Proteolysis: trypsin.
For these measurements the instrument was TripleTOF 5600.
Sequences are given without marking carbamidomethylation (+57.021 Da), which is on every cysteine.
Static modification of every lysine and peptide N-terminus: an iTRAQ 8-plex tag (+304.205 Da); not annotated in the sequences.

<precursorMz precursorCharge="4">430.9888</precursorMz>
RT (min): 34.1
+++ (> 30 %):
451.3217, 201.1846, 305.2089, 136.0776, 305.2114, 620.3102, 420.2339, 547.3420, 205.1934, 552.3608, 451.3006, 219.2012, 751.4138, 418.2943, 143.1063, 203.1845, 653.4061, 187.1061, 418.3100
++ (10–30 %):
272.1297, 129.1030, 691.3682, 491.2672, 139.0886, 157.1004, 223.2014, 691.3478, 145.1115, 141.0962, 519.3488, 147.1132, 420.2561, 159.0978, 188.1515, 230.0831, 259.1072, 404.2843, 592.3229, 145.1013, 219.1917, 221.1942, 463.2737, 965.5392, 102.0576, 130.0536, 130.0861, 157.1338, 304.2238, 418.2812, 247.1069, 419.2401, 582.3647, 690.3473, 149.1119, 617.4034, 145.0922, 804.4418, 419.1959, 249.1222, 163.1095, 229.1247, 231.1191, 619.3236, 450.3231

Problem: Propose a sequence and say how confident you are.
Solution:
1) DAEALYTAMK - 0.99

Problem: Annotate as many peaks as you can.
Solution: 136.0776 -> imm(Y) | 305.2114 -> intact tag | 420.2339 -> b1 | 451.3217 -> y1 | 463.2737 -> a2 | 491.2672 -> b2 | 582.3647 -> y2 | 592.3229 -> a3 | 620.3102 -> b3 | 653.4061 -> y3 | 691.3478 -> b4 | 804.4418 -> b5

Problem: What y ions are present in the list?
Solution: y1, y2 and y3.

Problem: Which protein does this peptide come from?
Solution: Annexin (ANXA6, A0ABI7Y8N5), residues 92 to 101.